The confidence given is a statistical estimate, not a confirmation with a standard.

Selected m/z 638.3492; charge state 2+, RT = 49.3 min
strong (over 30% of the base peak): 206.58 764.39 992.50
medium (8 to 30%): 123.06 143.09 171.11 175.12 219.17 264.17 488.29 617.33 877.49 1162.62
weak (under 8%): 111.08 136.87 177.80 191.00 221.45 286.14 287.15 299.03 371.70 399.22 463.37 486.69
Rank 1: IGLDIFEEAIR (confidence 99%)
Modifications: none
Formula: C58H94N14O18
Calculated monoisotopic mass: 1274.6871 Da
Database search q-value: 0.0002
Protein match: Ornithine aminotransferase (PF1421, Q8U109)
Species: Pyrococcus furiosus
Observed mass: 1274.684 Da
Residues whose order the peaks leave open: E8-I10
Peak labels: b2 = 171.11, y1 = 175.12, b4 = 399.22, y4 = 488.29, y5 = 617.33, y6 = 764.39, y7 = 877.49, y8 = 992.50, y10 = 1162.62

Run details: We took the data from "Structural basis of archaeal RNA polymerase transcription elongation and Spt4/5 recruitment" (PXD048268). The sample was taken from Pyrococcus furiosus. Sample conditions: strain: HisOnly; material: His-tag affinity eluate from cell lysate; genotype: plasmid expressing 6xHis-tag only; treatment: pulldown bait: His-tag only (control); time: 12 hours growth; medium: half-strength SME with yeast extract, peptone, pyruvate; setting: 95 °C, anaerobic. The protein sample was treated with trypsin for digestion. What were the spectra measured on? Q Exactive HF.